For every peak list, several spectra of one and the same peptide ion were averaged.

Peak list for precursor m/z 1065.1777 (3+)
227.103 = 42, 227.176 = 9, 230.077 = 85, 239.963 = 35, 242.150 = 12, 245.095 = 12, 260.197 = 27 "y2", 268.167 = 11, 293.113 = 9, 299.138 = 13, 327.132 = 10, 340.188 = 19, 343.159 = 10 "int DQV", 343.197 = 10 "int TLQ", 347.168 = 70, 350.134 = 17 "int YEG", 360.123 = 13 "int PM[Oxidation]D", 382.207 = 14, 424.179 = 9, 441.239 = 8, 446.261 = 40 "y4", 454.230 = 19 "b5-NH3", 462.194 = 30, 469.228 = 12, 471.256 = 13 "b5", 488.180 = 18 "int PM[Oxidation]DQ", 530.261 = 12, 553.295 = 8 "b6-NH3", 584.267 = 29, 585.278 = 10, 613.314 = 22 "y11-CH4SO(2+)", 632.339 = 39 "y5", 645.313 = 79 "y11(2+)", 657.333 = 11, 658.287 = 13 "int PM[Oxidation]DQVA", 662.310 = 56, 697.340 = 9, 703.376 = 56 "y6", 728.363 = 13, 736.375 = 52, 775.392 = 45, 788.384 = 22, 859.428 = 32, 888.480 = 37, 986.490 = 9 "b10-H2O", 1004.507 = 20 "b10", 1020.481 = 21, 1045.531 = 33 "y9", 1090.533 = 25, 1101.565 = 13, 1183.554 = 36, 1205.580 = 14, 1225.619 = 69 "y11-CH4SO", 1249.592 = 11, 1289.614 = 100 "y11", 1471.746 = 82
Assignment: VGNSLVDAFTLQYYEGFPM[Oxidation]DQVAWGEIK
How sure: 90%
Modifications: oxidation on M19
Theoretical neutral mass: 3192.5114 Da
Cleavages seen: 8 of 27
Source protein: Glucose-1-phosphatase (agp, P19926)
Location: 227-254
Protein's organism: Escherichia coli
Stretches of unproven order: V1-L5, V6-T10, L11-F17, P18-M19, D20-V22, G25-E26, I27-K28

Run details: The sample is from Escherichia coli. Which fragmentation method? HCD.